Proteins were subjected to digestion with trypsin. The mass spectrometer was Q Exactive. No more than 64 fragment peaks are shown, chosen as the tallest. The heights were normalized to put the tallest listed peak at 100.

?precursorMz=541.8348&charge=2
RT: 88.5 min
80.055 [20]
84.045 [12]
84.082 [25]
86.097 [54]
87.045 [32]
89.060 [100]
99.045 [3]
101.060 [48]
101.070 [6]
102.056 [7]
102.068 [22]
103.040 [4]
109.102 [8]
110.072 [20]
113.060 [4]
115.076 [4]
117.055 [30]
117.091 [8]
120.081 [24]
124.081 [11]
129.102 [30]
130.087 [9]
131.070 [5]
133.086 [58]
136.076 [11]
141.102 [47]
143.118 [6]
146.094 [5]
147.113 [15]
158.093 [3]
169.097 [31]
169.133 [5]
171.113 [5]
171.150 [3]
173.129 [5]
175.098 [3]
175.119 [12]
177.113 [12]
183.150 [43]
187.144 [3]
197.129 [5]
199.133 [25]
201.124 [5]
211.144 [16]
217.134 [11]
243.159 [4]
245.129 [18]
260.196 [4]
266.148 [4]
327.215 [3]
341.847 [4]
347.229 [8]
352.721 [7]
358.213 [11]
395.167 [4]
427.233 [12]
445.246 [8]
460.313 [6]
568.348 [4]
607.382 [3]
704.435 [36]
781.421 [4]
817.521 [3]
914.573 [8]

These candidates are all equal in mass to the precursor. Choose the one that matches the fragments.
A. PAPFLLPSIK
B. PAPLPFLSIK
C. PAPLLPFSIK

B, which is PAPLPFLSIK.

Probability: 99%
Fragment matches: 147.113 y1+, 260.196 y2+, 347.229 y3+, 460.313 y4+, 607.382 y5+, 704.435 y6+, 352.721 y6++, 817.521 y7+, 914.573 y8+, 169.097 b2+, 266.148 b3+, 129.102 y1-H2O+, 130.087 y1-NH3+, 141.102 a2+, 358.213 int. LPF, 445.246 int. PFLS, 568.348 int. PLPFL, 84.082 immonium K-NH3, 86.097 immonium L/I, 120.081 immonium F